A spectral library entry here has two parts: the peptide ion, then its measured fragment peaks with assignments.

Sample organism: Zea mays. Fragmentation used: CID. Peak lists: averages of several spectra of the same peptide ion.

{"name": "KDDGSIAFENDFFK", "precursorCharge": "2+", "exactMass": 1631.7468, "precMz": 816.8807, "peakList": [[294.176, 138, "y2"], [313.181, 164], [357.146, 122], [359.150, 216, "b3"], [441.241, 200, "y3"], [457.244, 133], [476.244, 237], [485.193, 75, "b5-H2O"], [503.201, 135, "b5"], [541.265, 187], [556.269, 101, "y4"], [580.278, 103], [588.289, 129, "a6"], [595.316, 155], [598.275, 126, "b6-H2O"], [616.284, 345, "b6"], [623.309, 217], [670.310, 207, "y5"], [687.321, 345, "b7"], [701.313, 160], [726.341, 71], [799.354, 235, "y6"], [806.879, 648], [808.362, 461, "p-NH3^2"], [814.393, 67], [835.388, 81], [870.444, 87], [915.437, 92], [946.416, 281, "y7"], [963.427, 102, "b9"], [1012.492, 999], [1017.456, 373, "y8"], [1130.542, 103, "y9"], [1159.560, 224], [1192.496, 134, "b11"], [1199.557, 104, "y10-H2O"], [1201.561, 136], [1274.593, 109, "y11"], [1322.625, 115], [1339.567, 82, "b12"]]}
Assignment confidence: 99%